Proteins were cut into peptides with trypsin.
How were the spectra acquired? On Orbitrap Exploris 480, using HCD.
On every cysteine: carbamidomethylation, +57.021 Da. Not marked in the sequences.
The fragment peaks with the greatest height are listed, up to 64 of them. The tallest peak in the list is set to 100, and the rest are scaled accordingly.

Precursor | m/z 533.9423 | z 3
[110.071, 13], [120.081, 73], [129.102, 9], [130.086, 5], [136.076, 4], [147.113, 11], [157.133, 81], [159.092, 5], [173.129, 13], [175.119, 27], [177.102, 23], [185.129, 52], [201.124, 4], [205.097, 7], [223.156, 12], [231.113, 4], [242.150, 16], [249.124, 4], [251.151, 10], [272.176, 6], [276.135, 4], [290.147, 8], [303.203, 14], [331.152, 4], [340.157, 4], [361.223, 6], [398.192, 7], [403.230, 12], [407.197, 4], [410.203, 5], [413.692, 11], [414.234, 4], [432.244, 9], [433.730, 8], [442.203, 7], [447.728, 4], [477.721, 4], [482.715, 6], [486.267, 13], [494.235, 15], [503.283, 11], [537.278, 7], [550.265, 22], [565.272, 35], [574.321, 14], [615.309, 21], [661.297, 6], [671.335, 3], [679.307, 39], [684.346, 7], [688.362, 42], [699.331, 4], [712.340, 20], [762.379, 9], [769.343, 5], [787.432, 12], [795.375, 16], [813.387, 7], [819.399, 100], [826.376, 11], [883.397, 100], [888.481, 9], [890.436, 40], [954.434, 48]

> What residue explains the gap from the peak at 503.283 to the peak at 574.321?
For a gap of 71.038, the match is alanine (A), with residue mass 71.037.

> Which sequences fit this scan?
HIGADAFTVNAAEGVK
Conf.: confident

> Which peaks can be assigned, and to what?
110.07 = imm. H, 120.08 = imm. F, 129.10 = y1-H2O, 130.09 = y1-NH3, 147.11 = y1, 223.16 = a2, 251.15 = b2, 303.20 = y3, 398.19 = b8-H2O++, 407.20 = b8++, 414.23 = y4-H2O, 432.24 = y4, 447.73 = b9-H2O++, 494.24 = b5, 503.28 = y5, 537.28 = a6, 565.27 = b6, 574.32 = y6, 671.34 = y7-NH3, 684.35 = a7, 688.36 = y7, 712.34 = b7, 787.43 = y8, 795.38 = b8-H2O, 813.39 = b8, 888.48 = y9
Probably mixed in: LAGFEM[Oxidation]IDR, charge 2, m/z 534.26; its peaks: 175.12 = y1, 185.13 = b2, 242.15 = b3, 290.15 = y2, 403.23 = y3, 550.27 = y4, 679.31 = y5, 826.38 = y6, 883.40 = y7, 954.43 = y8